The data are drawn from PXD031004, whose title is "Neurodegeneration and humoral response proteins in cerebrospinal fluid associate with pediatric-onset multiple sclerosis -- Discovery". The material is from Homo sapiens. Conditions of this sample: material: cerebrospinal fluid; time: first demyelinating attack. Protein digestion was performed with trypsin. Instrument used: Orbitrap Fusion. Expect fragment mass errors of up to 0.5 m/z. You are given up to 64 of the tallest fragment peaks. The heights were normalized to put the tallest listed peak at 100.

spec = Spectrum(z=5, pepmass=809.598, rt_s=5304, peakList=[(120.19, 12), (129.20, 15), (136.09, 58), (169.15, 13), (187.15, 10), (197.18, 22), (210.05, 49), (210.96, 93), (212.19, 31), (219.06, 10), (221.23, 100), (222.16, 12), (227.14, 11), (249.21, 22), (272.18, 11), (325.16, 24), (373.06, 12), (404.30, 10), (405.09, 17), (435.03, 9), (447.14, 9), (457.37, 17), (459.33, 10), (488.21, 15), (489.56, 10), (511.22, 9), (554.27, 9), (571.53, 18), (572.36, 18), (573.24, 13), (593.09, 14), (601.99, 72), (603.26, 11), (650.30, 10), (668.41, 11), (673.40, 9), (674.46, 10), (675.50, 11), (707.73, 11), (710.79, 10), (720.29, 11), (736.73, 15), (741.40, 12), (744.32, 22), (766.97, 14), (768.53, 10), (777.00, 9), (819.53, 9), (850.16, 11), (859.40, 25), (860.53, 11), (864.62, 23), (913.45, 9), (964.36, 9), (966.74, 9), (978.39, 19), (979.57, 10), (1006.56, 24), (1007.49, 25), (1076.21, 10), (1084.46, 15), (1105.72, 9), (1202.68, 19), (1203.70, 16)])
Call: TFPNLYTLATGLYPESHGIVGNSMYDPVFDATFHLR, 90%
Modifications: none
Molecular formula: C187H271N45O54S
Bonds covered: 8 of 35
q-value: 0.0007
Protein match: Autotaxin (ENPP2, Q13822)
Observed mass: 4042.954 Da
Stretches of unproven order: T1-F2, P3-N22, S23-D26, P27-V28, F33-R36
Matched peaks: 572.36 -> y4 | 673.40 -> y5 | 744.32 -> y6 | 859.40 -> y7 | 1006.56 -> y8 | 1202.68 -> y10 | 601.99 -> y10++ | 850.16 -> y14++ | 249.21 -> b2 | 221.23 -> a2 | 120.19 -> immonium F | 136.09 -> immonium Y | 860.53 -> y7 13C | 1203.70 -> y10 13C